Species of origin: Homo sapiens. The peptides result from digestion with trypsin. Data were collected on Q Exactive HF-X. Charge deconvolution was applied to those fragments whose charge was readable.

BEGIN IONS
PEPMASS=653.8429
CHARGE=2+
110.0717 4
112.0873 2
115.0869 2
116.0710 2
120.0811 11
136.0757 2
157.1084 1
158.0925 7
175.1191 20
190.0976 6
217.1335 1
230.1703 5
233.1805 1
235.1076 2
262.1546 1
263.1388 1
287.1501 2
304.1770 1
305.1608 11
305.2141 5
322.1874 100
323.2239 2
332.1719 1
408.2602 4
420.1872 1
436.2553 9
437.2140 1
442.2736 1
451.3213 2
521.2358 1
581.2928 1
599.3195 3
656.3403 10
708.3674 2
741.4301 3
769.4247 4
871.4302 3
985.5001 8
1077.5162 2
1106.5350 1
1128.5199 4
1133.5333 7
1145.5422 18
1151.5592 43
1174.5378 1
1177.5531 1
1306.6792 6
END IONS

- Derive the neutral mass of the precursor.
  First m/z − 1.00728, then × 2: 1305.671 Da.

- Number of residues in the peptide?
  It has 8 residues.

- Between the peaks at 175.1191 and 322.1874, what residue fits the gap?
  The gap comes to 147.0683. The residue that fits is phenylalanine (F), residue mass 147.0684.

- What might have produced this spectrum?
  [TMTpro]-MYGITDFR (prob. 99%)

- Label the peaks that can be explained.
  175.1191 -> y(1), 322.1874 -> y(2), 437.2140 -> y(3), 708.3674 -> y(6), 871.4302 -> y(7), 436.2553 -> b(1), 599.3195 -> b(2), 656.3403 -> b(3), 769.4247 -> b(4), 985.5001 -> b(6), 157.1084 -> y(1)-18, 158.0925 -> y(1)-17, 304.1770 -> y(2)-18, 305.1608 -> y(2)-17, 420.1872 -> y(3)-17, 521.2358 -> y(4)-17, 408.2602 -> a(1), 741.4301 -> a(4), 1306.6792 -> precursor, 112.0873 -> imm R-17, 120.0811 -> imm F, 136.0757 -> imm Y, 305.2141 -> intact tag

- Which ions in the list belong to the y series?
  y1, y2, y3, y6 and y7.